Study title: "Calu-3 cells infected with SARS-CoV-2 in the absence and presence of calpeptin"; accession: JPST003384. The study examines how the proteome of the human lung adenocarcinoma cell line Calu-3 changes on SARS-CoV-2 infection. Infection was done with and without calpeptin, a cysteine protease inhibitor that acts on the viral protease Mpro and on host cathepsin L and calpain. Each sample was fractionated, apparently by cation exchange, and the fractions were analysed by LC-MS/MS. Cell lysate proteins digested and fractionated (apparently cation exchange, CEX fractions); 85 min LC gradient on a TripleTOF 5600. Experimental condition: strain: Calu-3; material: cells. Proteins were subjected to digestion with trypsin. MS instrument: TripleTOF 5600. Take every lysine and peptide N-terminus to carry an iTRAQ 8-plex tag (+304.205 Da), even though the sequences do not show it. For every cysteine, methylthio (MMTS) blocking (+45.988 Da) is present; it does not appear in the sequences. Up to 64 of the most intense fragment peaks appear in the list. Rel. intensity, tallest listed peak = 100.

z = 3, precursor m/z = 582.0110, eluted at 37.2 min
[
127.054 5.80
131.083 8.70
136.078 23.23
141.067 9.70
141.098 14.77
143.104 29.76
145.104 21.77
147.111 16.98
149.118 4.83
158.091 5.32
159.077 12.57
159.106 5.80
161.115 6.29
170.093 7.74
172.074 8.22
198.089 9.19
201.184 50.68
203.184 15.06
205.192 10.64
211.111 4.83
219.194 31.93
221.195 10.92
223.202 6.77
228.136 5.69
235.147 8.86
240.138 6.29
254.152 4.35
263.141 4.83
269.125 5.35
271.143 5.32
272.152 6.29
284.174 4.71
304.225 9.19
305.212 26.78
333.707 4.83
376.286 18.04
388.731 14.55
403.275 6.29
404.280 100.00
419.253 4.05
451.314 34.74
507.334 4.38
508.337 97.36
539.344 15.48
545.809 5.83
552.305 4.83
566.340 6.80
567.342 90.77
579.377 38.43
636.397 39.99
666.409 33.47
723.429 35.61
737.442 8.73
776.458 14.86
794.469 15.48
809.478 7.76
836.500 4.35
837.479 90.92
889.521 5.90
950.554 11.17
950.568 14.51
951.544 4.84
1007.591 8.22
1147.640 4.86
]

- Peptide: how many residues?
  Residues: 12.

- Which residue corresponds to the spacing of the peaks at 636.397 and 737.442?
  The separation is 101.045, consistent with threonine (T) at residue mass 101.048.

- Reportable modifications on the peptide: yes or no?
  No, none to report.

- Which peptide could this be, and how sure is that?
  VYVGNLGTGAGK
Certainty: 99%
Also possible: none

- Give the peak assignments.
  131.083 -> internal-GT-CO; 136.078 -> immonium Y; 141.067 -> internal-GT-H2O; 159.077 -> internal-GT; 305.212 -> cleaved tag; 376.286 -> a1; 388.731 -> y6-H2O++; 404.280 -> b1; 451.314 -> y1; 508.337 -> y2; 539.344 -> a2; 567.342 -> b2; 579.377 -> y3; 636.397 -> y4; 666.409 -> b3; 723.429 -> b4; 737.442 -> y5; 776.458 -> y6-H2O; 794.469 -> y6; 809.478 -> a5; 837.479 -> b5; 950.568 -> b6; 1007.591 -> b7; 1147.640 -> b9-H2O